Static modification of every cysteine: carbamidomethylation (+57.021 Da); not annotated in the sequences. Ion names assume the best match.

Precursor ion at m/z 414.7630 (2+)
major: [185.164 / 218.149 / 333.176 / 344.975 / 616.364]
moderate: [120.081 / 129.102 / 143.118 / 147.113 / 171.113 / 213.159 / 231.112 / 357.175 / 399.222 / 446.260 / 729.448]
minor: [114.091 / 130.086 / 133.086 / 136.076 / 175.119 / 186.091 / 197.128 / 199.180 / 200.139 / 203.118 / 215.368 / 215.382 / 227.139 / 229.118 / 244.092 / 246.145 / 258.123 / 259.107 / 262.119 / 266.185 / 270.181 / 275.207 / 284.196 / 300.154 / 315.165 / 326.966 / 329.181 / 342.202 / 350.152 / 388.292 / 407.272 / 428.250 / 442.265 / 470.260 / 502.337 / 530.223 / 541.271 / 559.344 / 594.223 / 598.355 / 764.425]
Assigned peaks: 147.113 (y1 +K), 218.149 (y2 +A), 333.176 (y3 +D), 446.260 (y4 +I), 559.344 (y5 +I), 616.364 (y6 +G), 729.448 (y7 +I), 213.159 (b2 +VI), 270.181 (b3 +G), 129.102 (y1-H2O), 130.086 (y1-NH3), 200.139 (y2-H2O), 315.165 (y3-H2O), 428.250 (y4-H2O), 598.355 (y6-H2O), 185.164 (a2), 143.118 (internal IG-CO), 171.113 (internal IG), 229.118 (internal ID), 284.196 (internal IGI), 300.154 (internal IDA), 342.202 (internal IID), 399.222 (internal GIID)
Top candidate: VIGIIDAK (confidence 99%)
Modified residues: none
Elemental formula: C38H69N9O11
Theoretical neutral mass: 827.5117 Da
Mass error: -0.2 ppm
Intensity explained: 75%
Cleavages seen: 7 of 7
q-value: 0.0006
Protein: Septum site-determining protein MinD (minD, B9LA89)
Protein positions: 155-162
Residues the ladder does not order: none

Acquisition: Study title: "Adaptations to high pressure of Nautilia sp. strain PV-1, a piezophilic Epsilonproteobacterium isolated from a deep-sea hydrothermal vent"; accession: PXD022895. Derived from Nautilia sp. PV-1. Conditions of this sample: strain: PV-1; material: cells; genome: NZ_CP026530. Protein digestion was performed with trypsin. Analysis was carried out on Q Exactive HF.